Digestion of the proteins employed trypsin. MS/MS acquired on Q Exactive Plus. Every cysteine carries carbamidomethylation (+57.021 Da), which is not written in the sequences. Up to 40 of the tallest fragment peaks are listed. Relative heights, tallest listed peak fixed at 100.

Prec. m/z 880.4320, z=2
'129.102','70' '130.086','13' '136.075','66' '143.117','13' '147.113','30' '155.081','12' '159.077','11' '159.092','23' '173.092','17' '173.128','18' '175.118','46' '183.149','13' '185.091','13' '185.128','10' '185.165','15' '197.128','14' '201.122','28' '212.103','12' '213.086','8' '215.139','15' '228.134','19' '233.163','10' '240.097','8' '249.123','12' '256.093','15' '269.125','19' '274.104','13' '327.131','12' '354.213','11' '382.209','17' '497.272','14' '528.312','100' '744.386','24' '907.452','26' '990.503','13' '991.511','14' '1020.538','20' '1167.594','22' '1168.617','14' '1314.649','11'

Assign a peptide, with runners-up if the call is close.
  GDTATFFLYSEPGNIK - very high

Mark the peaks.
129.10  y1-H2O
130.09  y1-NH3
136.08  immonium Y
147.11  y1
155.08  PG internal
173.09  TA internal
228.13  NI internal
249.12  TF internal
256.09  b3-H2O
269.13  PGN internal
274.10  b3
327.13  b4-H2O
382.21  PGNI internal
528.31  y5
744.39  y7
907.45  y8
1020.54  y9
1167.59  y10
1314.65  y11